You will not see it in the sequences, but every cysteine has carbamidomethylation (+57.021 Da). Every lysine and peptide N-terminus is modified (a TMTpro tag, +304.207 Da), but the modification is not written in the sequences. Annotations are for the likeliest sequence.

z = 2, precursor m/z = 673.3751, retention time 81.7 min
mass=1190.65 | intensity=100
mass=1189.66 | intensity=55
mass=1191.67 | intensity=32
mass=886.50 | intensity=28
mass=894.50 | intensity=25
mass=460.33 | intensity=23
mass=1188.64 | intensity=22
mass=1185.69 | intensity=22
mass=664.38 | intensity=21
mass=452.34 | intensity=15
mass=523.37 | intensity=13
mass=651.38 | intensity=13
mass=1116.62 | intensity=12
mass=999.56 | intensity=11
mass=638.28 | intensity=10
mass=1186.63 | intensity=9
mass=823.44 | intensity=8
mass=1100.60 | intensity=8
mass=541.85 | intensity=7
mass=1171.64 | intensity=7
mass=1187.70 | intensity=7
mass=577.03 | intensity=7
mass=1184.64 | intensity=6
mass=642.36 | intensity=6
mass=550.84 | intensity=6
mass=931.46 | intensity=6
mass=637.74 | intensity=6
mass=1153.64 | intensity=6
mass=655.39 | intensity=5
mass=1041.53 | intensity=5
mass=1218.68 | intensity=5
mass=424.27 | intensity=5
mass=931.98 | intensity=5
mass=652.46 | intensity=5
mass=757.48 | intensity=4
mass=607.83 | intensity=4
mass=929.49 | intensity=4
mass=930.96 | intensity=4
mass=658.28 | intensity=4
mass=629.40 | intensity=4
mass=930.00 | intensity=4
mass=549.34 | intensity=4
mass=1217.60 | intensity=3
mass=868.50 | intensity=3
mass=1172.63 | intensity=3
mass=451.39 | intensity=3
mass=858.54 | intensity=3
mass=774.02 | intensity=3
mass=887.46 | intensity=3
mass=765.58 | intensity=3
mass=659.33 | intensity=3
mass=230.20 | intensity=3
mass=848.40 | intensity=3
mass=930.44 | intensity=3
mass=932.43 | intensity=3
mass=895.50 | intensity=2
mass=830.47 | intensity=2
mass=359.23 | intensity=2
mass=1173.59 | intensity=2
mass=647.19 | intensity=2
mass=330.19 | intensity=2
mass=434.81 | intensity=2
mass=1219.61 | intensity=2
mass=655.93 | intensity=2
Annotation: {"460.33": "y4", "823.44": "y7 +FSE", "894.50": "y8 +A", "452.34": "b1 +F", "523.37": "b2 +A", "757.48": "b4 +FS", "886.50": "b5 +E", "999.56": "b6 +L", "1100.60": "b7 +T", "1171.64": "b8 +A", "658.28": "y6-H2O", "868.50": "b5-H2O", "1153.64": "b8-H2O", "424.27": "a1", "642.36": "a3", "858.54": "a5", "664.38": "precursor-H2O^2", "887.46": "b5 M+1", "895.50": "y8 M+1", "1172.63": "b8 M+1"}
Putative peptide: FAFSELTAR, probability 99%
Chemical formula: C56[13C]7H97N13[15N]2O17; Mass error: -0.4 ppm; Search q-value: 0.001; Protein: Transcriptional regulatory protein CutR (KY5_5991, A0A291QH18); Protein positions: 103-111; Taxon: Streptomyces formicae; Precursor neutral mass: 1344.736 Da; Order taken from the database: F3-S4

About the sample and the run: The sample was prepared from Streptomyces formicae. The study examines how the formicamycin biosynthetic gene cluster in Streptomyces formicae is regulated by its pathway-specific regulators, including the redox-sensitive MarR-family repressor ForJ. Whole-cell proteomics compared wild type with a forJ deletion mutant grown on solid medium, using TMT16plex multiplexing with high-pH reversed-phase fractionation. Protein cleavage by trypsin. The instrument in this experiment was Orbitrap Eclipse; ions were fragmented by CID. Fragment masses are of low resolution, good to about 0.5 m/z.